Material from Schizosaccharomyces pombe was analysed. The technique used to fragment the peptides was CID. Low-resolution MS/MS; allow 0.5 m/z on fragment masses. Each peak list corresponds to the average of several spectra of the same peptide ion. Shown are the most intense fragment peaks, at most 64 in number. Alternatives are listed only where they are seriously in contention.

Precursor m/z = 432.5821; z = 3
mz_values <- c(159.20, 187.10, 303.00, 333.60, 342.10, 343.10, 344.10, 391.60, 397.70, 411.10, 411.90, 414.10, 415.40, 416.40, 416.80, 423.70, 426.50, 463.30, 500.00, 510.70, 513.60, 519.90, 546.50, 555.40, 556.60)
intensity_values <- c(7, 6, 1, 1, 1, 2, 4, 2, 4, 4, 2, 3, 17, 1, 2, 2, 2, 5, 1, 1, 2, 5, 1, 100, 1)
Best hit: SVAITAINHLEK
Est. probability: 90%
Monoisotopic mass: 1294.7245 Da
Share of listed intensity explained: 68%
From protein: Structural maintenance of chromosomes protein 2 (cut14, P41003)
Protein's organism: Schizosaccharomyces pombe
Annotated peaks:
159.20,a2
187.10,b2
463.30,y8++
519.90,y9++
555.40,y10++